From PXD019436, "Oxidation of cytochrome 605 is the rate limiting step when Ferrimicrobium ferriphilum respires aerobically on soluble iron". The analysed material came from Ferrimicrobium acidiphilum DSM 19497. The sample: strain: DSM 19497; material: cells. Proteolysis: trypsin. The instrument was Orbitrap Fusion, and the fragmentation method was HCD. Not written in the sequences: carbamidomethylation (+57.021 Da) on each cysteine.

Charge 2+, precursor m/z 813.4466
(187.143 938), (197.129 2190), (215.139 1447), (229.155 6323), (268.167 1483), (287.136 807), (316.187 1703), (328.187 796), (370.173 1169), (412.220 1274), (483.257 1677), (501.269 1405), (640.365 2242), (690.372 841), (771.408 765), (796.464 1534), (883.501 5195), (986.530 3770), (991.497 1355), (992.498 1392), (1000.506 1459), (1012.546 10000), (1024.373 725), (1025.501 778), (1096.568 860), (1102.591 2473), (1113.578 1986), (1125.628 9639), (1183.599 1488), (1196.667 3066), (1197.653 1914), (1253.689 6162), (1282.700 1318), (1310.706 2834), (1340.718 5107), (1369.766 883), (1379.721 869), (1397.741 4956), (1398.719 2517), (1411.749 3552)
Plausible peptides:
1. LTASGAIESRPGGISPL | confident, 99%
Molecular formula: C70H120N20O24; Share of listed intensity explained: 78%; Cleavages seen: 11 of 16; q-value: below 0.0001; Termini: one end was not made by the enzyme; Residues whose order the peaks leave open: L1-T2, P11-I14, P16-L17
Ions assigned:
187.143,a2+
197.129,b2-H2O+
215.139,b2+
229.155,y2+
268.167,b3-H2O+
287.136,int(ASGA)
316.187,y3+
412.220,b5-H2O+
483.257,b6-H2O+
501.269,b6+
640.365,y7+
690.372,b15-H2O++
796.464,y8+
883.501,y9+
986.530,b10+
1012.546,y10+
1125.628,y11+
1196.667,y12+
1253.689,y13+
1310.706,b14+
1340.718,y14+
1379.721,b15-H2O+
1397.741,b15+
1411.749,y15+